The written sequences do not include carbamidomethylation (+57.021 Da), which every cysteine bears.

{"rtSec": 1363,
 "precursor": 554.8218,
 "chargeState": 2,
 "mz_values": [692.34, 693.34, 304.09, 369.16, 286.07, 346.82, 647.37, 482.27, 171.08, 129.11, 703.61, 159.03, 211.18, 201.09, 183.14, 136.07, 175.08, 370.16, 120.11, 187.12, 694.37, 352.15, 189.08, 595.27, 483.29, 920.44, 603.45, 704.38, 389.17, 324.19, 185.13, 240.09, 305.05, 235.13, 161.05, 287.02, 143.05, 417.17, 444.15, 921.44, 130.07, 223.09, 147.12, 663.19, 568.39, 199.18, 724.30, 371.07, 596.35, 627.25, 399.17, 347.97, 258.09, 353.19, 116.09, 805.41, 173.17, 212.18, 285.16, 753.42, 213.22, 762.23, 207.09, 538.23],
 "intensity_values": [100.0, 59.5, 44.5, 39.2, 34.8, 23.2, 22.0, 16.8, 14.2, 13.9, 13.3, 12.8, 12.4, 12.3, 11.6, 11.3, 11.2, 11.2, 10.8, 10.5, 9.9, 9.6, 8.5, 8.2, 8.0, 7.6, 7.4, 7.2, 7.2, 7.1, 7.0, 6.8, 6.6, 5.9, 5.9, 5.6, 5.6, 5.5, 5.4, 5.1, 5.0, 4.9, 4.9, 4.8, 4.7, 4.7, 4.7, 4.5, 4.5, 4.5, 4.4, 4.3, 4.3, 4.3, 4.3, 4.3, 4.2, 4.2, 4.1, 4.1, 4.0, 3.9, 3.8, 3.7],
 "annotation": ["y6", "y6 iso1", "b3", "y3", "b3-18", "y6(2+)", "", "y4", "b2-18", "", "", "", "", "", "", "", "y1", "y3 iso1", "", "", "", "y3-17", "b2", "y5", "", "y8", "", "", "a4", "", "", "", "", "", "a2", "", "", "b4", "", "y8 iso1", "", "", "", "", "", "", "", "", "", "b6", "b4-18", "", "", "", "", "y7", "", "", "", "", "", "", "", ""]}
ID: STDLPIIPPR
Confidence: 0.99
Alternatives: none close
Modifications: none
Chemical formula: C50H85N13O15
Explained intensity: 58%
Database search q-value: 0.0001
From protein: LD06557p (mip40, Q7K159)
Position in protein: 196-205
Residues whose order the peaks leave open: S1-T2

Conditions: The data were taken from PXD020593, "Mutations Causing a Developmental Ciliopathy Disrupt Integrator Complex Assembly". Species in the dataset: Drosophila melanogaster and Homo sapiens. Recorded for this sample: strain: S2. Protease used: trypsin. The mass spectrometer used for acquisition was Orbitrap Fusion. Fragments were measured at unit resolution, so match them within 0.5 m/z.